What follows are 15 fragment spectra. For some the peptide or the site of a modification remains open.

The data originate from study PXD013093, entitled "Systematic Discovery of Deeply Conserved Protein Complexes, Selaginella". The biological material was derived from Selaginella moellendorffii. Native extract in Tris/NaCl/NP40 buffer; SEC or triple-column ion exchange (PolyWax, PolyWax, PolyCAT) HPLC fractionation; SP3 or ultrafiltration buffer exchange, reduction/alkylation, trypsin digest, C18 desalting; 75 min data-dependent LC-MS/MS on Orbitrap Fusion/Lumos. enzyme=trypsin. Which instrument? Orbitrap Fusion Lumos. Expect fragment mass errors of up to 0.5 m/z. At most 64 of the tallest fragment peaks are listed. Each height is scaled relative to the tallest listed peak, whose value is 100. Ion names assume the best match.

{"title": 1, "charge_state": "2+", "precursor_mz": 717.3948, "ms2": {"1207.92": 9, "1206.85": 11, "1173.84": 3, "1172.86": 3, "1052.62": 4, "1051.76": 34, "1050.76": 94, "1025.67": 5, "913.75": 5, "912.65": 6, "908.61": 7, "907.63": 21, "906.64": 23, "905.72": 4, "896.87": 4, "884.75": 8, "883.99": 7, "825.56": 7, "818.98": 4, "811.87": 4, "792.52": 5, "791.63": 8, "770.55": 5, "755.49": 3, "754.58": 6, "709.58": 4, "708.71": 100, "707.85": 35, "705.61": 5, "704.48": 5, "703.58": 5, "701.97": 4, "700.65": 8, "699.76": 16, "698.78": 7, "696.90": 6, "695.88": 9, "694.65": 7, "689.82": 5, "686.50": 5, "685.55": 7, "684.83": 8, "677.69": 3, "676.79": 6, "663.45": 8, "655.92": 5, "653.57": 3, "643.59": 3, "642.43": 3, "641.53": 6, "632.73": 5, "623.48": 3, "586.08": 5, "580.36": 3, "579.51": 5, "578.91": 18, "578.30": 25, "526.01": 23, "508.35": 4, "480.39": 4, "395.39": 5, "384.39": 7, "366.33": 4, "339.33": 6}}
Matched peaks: 1050.76 [y9] | 526.01 [y9++] | 1206.85 [y11 +GV] | 384.39 [b4] | 1173.84 [b11] | 366.33 [b4-H2O] | 708.71 [prec-H2O++] | 1051.76 [y9 13C] | 1207.92 [y11 13C]
Candidate sequences:
- QVGVPSM[Oxidation]VVFLNK [highly likely]
PTMs: oxidation on M7
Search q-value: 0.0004
Precursor neutral mass: 1432.775 Da
Order not fixed by the main ion series: Q1-V2, G3-V4, P5-L11, N12-K13

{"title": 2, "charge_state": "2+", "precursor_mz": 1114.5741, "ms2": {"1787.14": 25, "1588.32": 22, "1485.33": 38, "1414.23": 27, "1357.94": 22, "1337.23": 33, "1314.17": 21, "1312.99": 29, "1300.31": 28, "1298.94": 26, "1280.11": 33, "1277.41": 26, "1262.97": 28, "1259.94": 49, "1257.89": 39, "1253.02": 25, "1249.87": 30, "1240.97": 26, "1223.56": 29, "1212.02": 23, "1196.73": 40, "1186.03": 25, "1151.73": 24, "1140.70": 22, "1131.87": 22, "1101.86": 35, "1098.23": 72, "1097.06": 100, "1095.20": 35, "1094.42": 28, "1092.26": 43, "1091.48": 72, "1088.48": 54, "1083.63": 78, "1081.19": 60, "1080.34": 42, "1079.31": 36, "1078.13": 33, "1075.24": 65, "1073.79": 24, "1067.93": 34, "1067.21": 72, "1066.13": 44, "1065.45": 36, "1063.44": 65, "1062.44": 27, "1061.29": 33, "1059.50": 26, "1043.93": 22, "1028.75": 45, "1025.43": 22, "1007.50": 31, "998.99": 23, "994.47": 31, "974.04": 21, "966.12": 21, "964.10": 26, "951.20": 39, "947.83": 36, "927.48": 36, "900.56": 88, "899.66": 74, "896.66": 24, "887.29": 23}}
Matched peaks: 1028.75 [y10] | 1257.89 [y12 +QT] | 899.66 [y18++] | 1787.14 [b18]
Candidate sequences:
- TDLTPISSGVQTGTNSQVPTPK [about even]
Precursor neutral mass: 2227.134 Da

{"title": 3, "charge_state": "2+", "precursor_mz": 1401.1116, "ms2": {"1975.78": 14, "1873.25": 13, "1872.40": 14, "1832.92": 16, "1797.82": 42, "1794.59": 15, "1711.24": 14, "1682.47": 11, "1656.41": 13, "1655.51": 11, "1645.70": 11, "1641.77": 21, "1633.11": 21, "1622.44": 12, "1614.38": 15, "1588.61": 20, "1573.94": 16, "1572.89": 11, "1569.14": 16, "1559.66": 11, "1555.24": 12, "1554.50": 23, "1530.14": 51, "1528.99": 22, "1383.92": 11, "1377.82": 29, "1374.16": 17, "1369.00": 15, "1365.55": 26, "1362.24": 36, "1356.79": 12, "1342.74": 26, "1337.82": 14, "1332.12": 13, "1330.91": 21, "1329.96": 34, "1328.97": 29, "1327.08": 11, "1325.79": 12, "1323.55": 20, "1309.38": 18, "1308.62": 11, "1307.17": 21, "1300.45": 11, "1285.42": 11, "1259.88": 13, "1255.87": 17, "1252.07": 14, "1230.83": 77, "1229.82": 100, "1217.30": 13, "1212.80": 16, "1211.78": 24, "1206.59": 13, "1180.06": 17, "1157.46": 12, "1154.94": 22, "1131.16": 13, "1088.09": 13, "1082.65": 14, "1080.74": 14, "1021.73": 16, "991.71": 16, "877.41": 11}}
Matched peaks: 1082.65 [y9] | 1229.82 [y10 +F] | 1328.97 [y11 +V] | 1528.99 [y13 +EA] | 1309.38 [y23++] | 1572.89 [b15] | 1211.78 [y10-H2O] | 1255.87 [b12-H2O] | 1212.80 [y10-H2O 13C] | 1230.83 [y10 13C]
Candidate sequences:
- LADDEDGTLDDIEAVFDDSEDQFVK [highly likely]
PTMs: none
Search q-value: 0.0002
Precursor neutral mass: 2800.209 Da
Order not fixed by the main ion series: L1-A2, D3-I12, E13-A14, D17-K25

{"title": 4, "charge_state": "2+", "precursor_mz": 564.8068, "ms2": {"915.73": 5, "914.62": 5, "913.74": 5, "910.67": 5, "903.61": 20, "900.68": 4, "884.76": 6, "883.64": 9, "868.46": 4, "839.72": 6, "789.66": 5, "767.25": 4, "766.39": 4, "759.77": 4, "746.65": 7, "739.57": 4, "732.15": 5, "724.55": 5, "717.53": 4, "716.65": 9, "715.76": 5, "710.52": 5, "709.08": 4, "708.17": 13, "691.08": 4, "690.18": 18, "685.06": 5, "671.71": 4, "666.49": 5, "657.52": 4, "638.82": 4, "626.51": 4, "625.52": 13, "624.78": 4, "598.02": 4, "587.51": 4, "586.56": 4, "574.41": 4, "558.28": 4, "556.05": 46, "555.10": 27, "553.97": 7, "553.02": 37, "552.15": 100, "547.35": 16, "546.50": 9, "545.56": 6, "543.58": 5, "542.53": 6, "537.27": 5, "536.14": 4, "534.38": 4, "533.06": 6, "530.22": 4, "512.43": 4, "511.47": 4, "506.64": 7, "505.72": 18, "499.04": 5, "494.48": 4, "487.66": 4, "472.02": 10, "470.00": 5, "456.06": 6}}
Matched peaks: 625.52 [y5] | 839.72 [y7 +DV] | 910.67 [y8 +A] | 883.64 [b8] | 494.48 [y4-H2O] | 556.05 [prec-H2O++] | 626.51 [y5 13C] | 884.76 [b8 13C]
Candidate sequences:
- AFADVLEHVK [highly likely]
PTMs: none
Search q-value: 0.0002
Precursor neutral mass: 1127.599 Da
Order not fixed by the main ion series: A1-F2, D4-V5, L6-H8, V9-K10

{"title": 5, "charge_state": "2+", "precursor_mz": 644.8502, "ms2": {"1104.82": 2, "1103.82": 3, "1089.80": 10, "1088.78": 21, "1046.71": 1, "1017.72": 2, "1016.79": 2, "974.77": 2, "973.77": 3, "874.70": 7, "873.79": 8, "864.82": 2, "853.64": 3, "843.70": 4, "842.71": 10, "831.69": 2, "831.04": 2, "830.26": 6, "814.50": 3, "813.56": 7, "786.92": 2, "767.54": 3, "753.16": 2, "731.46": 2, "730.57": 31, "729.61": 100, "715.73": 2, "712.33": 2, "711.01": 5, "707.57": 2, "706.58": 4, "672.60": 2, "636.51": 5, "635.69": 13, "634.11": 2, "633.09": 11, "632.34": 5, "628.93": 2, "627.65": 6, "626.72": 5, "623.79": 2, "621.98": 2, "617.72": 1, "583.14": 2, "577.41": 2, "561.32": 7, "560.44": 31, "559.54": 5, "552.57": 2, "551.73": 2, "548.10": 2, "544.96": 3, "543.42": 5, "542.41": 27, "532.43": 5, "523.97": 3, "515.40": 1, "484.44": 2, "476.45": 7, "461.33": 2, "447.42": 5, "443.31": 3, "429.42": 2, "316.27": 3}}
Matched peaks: 476.45 [y4] | 729.61 [y7 +PGV] | 842.71 [y8 +L] | 973.77 [y9 +M] | 1088.78 [y10 +D] | 544.96 [y10++] | 316.27 [b3 +TVD] | 447.42 [b4 +M] | 560.44 [b5 +L] | 813.56 [b8 +PGV] | 542.41 [b5-H2O] | 532.43 [a5] | 635.69 [prec-H2O++] | 561.32 [b5 13C] | 730.57 [y7 13C] | 814.50 [b8 13C] | 843.70 [y8 13C] | 974.77 [y9 13C] | 1089.80 [y10 13C]
Candidate sequences:
- TVDMLPGVTVTR [almost certain]
PTMs: none
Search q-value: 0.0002
Precursor neutral mass: 1287.686 Da
Order not fixed by the main ion series: T1-V2, P6-V8, T9-R12

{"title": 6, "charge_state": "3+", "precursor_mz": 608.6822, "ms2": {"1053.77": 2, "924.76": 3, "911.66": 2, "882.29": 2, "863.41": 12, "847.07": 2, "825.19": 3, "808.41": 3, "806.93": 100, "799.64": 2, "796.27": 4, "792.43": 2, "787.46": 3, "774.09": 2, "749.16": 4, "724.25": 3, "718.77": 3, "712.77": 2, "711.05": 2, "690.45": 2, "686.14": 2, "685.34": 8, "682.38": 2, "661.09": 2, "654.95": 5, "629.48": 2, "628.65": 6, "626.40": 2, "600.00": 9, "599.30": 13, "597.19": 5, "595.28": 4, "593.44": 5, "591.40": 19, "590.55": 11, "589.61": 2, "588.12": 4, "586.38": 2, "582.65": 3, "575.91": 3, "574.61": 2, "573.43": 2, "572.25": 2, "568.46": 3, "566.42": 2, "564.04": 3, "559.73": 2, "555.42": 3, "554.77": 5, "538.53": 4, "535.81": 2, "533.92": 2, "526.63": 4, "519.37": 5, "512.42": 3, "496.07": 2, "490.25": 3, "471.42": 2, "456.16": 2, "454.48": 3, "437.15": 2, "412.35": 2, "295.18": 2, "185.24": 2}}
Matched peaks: 749.16 [y13++] | 806.93 [y14++ +D] | 863.41 [y15++ +I] | 456.16 [b4] | 512.42 [b9++]
Candidate sequences:
- VIDQLLEVILHYPSGK [highly likely]
PTMs: none
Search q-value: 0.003
Precursor neutral mass: 1823.025 Da
Order not fixed by the main ion series: L5-I9, L10-K16

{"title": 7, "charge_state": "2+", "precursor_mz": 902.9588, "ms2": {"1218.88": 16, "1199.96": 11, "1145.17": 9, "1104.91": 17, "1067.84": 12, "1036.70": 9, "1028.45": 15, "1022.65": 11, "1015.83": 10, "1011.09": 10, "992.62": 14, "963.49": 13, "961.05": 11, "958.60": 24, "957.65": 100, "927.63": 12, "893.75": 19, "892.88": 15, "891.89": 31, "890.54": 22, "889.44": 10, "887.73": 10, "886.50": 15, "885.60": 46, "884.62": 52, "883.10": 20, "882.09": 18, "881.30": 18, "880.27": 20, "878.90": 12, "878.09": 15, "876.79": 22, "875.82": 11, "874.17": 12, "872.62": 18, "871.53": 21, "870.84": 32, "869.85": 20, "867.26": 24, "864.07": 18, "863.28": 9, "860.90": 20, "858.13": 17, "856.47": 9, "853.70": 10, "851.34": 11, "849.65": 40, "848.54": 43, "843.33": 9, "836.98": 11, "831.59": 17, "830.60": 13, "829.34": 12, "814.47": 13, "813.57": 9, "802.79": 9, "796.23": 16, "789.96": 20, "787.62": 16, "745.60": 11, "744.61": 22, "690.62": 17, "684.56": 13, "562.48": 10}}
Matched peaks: 562.48 [y5] | 690.62 [y6 +Q] | 957.65 [y9 +PAV] | 1104.91 [y10 +F] | 1218.88 [y11 +N] | 796.23 [y14++ +NEE] | 848.54 [b7] | 684.56 [b6-NH3] | 830.60 [b7-H2O] | 831.59 [b7-NH3] | 927.63 [b8-H2O] | 958.60 [y9 13C]
Candidate sequences:
- TLNEENFPAVQSQVTK [highly likely]
PTMs: none
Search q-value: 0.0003
Precursor neutral mass: 1803.903 Da
Order not fixed by the main ion series: T1-L2, N3-E5, P8-V10, S12-K16

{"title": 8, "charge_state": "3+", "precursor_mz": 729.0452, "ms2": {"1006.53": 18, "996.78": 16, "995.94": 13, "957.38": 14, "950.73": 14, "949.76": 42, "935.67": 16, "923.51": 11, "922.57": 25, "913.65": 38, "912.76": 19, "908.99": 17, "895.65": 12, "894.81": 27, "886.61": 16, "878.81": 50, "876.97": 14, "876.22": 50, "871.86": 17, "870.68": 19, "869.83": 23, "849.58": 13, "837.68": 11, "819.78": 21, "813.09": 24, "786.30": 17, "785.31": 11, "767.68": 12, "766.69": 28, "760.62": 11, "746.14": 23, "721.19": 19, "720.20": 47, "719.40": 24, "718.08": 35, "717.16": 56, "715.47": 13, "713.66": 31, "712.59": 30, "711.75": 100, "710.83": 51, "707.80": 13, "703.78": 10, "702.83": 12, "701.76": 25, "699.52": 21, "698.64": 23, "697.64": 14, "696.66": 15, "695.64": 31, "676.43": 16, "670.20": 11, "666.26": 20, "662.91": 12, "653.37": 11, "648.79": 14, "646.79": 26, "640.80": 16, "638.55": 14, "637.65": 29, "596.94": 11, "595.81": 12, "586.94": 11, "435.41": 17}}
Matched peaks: 435.41 [y3 +FLR] | 695.64 [y5 +FL] | 766.69 [y6 +A] | 837.68 [y7 +A] | 894.81 [y8 +G] | 995.94 [y9 +T] | 878.81 [y17++] | 710.83 [b16++] | 746.14 [b17++ +A] | 876.22 [b19++ +FL] | 949.76 [b20++ +F] | 696.66 [y5 13C] | 767.68 [y6 13C] | 895.65 [y8 13C]
Candidate sequences:
- AATVSPGM[Oxidation]AAM[Oxidation]VATGAAFLFLR [highly likely]
PTMs: oxidation on M8 and oxidation on M11
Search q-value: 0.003
Precursor neutral mass: 2184.114 Da
Order not fixed by the main ion series: A1-S5, P6-A13, F18-L19, L21-R22

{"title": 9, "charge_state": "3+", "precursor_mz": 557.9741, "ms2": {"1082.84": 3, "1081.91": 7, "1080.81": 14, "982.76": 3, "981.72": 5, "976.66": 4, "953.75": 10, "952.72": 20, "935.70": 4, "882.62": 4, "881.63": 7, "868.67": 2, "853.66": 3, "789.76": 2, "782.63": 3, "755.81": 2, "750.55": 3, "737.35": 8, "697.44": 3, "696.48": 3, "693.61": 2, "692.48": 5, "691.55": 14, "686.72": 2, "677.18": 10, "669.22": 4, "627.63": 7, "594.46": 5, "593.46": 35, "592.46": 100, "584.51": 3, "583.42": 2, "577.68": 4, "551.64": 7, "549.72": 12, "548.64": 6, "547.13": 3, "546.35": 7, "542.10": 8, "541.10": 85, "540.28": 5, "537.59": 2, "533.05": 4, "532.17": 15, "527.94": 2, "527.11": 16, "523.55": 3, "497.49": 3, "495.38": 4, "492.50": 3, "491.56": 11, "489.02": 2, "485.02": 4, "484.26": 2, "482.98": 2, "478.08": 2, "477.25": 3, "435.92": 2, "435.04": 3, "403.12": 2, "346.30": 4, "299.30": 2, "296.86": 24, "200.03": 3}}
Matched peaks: 592.46 [y5] | 296.86 [y5++] | 691.55 [y6 +V] | 976.66 [y9 +GDL] | 489.02 [y9++] | 583.42 [b6] | 696.48 [b7 +L] | 868.67 [b9 +GD] | 435.04 [b9++] | 981.72 [b10 +L] | 491.56 [b10++] | 1080.81 [b11 +V] | 541.10 [b11++] | 532.17 [b11-H2O++] | 593.46 [y5 13C] | 692.48 [y6 13C] | 982.76 [b10 13C] | 1081.91 [b11 13C]
Candidate sequences:
- AKPTNALGDLVPFSNK [almost certain]
PTMs: none
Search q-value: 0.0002
Precursor neutral mass: 1670.900 Da
Order not fixed by the main ion series: A1-A6, G8-D9, P12-K16

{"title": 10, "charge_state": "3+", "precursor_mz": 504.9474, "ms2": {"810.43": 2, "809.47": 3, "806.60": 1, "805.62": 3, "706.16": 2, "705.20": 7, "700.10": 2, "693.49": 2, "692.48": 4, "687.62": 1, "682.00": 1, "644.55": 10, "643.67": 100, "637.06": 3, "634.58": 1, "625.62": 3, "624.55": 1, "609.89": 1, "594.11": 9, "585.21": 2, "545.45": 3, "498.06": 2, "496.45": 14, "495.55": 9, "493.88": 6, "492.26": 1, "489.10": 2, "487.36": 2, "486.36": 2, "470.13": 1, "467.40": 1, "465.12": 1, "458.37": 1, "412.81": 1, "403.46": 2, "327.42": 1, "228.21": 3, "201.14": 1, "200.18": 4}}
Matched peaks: 594.11 [y10++] | 643.67 [y11++ +V] | 700.10 [y12++ +I] | 228.21 [b2 +NI] | 809.47 [b7-NH3] | 200.18 [a2] | 810.43 [b7-NH3 13C]
Candidate sequences:
- NIVEEIKPEQVSK [highly likely]
PTMs: none
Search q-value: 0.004
Precursor neutral mass: 1511.820 Da
Order not fixed by the main ion series: E4-K13

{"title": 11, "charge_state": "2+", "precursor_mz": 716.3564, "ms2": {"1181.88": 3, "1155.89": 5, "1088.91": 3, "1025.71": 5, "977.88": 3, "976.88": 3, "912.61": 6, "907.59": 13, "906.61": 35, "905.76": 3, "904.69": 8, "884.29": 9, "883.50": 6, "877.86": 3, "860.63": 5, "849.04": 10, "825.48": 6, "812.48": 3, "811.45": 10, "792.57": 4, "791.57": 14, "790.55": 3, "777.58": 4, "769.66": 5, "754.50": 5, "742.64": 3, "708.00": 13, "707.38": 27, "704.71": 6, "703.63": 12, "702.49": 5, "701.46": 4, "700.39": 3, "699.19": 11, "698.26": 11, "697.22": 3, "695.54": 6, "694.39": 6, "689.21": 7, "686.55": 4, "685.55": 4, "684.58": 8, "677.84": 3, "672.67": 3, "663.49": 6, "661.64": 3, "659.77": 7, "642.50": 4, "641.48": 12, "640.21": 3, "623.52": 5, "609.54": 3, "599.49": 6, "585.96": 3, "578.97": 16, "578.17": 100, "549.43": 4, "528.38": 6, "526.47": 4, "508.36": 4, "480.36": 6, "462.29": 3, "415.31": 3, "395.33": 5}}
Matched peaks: 462.29 [y4] | 549.43 [y5 +S] | 663.49 [y6 +N] | 791.57 [y8 +AG] | 904.69 [y9 +L] | 415.31 [b4] | 528.38 [b5 +L] | 641.48 [b6 +L] | 769.66 [b8 +AG] | 702.49 [y7-H2O] | 623.52 [b6-H2O] | 684.58 [a7] | 707.38 [prec-H2O++] | 642.50 [b6 13C] | 792.57 [y8 13C] | 905.76 [y9 13C]
Candidate sequences:
- DVEALLAGNSEGTR [almost certain]
PTMs: none
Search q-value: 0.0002
Precursor neutral mass: 1430.698 Da
Order not fixed by the main ion series: D1-A4, A7-G8, E11-R14

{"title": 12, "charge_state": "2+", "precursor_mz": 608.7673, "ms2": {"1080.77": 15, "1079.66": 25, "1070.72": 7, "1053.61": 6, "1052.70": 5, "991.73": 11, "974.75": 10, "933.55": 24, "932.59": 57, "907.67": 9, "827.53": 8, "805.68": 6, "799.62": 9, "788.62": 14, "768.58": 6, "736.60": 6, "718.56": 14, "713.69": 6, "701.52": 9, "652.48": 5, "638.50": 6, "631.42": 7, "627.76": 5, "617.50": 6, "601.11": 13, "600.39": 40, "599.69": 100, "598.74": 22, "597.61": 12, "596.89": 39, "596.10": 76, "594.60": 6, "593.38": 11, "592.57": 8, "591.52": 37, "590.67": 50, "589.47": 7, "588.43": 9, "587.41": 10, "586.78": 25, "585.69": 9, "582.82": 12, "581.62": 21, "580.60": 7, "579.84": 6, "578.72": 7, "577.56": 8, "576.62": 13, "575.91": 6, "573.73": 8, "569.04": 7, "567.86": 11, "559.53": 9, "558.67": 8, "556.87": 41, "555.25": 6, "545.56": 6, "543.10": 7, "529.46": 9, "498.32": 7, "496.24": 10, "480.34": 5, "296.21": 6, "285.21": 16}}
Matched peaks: 617.50 [y5] | 932.59 [y8 +GEE] | 1079.66 [y9 +F] | 285.21 [b2 +HF] | 907.67 [b8] | 1070.72 [b9 +Y] | 1052.70 [b9-H2O] | 599.69 [prec-H2O++] | 933.55 [y8 13C] | 1080.77 [y9 13C]
Candidate sequences:
- HFGEEYGSYK [almost certain]
PTMs: none
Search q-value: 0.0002
Precursor neutral mass: 1215.520 Da
Order not fixed by the main ion series: G3-E5, Y6-S8

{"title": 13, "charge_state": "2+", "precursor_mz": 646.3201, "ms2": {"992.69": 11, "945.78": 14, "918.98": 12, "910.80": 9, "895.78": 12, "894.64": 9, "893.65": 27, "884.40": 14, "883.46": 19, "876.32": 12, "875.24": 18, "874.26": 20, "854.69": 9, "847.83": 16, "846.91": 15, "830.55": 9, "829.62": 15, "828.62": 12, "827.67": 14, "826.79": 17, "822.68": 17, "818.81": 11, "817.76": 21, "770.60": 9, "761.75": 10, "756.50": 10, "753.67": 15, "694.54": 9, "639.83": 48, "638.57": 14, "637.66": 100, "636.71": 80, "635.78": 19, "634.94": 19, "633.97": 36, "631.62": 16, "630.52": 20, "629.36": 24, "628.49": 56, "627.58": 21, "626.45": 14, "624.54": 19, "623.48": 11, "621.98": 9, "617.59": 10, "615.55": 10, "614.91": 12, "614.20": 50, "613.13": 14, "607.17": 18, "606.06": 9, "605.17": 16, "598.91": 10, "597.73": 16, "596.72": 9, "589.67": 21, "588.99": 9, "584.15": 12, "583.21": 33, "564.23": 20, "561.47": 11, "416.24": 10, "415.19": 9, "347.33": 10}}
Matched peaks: 347.33 [y3 +GDR] | 561.47 [y10++] | 637.66 [prec-H2O++]
Candidate sequences:
- VAEVAQM[Oxidation]TVGDR [almost certain]
PTMs: oxidation on M7
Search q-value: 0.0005
Precursor neutral mass: 1290.626 Da
Order not fixed by the main ion series: V1-A2, E3-V9, G10-R12

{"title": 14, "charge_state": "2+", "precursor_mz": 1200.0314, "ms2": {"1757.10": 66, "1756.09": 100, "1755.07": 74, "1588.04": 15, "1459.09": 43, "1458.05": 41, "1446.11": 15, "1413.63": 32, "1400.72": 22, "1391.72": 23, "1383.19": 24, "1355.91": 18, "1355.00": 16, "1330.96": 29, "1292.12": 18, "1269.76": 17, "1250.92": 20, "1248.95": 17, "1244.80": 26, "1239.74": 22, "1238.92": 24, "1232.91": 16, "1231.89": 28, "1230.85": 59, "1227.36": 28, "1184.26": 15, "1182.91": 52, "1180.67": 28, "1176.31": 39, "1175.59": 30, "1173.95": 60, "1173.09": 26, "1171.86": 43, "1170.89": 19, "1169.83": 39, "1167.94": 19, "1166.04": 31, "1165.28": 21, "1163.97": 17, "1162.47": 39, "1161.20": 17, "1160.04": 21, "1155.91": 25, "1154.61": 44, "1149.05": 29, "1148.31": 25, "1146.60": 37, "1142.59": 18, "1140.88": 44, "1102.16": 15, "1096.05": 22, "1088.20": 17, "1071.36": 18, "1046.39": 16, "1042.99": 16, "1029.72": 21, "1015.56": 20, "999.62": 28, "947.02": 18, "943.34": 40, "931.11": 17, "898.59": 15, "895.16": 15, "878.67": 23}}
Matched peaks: 1230.85 [y10] | 1458.05 [y13 +GAV] | 1755.07 [y16 +PAE] | 999.62 [b10] | 1169.83 [b12 +AV] | 1170.89 [b12 13C] | 1231.89 [y10 13C] | 1459.09 [y13 13C] | 1756.09 [y16 13C]
Candidate sequences:
- ADESIEPAEGAVDDQEENVEPR [about even]
Precursor neutral mass: 2398.048 Da

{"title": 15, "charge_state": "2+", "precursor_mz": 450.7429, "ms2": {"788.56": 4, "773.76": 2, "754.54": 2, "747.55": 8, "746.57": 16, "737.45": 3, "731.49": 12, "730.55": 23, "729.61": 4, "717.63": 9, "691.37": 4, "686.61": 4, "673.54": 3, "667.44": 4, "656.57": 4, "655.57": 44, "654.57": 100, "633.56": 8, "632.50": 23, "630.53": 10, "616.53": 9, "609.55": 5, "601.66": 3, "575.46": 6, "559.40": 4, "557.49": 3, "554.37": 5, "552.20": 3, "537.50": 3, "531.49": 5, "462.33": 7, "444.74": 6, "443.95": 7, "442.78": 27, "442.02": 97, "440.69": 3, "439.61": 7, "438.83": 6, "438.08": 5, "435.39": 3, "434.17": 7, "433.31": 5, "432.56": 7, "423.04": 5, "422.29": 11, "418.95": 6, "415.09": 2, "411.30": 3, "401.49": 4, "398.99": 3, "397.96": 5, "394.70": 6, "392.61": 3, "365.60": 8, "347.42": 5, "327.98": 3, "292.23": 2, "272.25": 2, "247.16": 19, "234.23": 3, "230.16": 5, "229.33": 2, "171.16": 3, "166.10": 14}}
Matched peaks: 234.23 [y2 +SK] | 347.42 [y3 +L] | 462.33 [y4 +D] | 575.46 [y5 +L] | 632.50 [y6 +G] | 746.57 [y7 +N] | 554.37 [b6] | 667.44 [b7 +L] | 754.54 [b8 +S] | 557.49 [y5-H2O] | 737.45 [b8-NH3] | 422.29 [b5-NH3 or y8++] | 442.02 [prec-H2O++] | 633.56 [y6 13C] | 747.55 [y7 13C]
Candidate sequences:
- GPNGLDLSK [almost certain]
PTMs: none
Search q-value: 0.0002
Precursor neutral mass: 899.471 Da
Order not fixed by the main ion series: G1-P2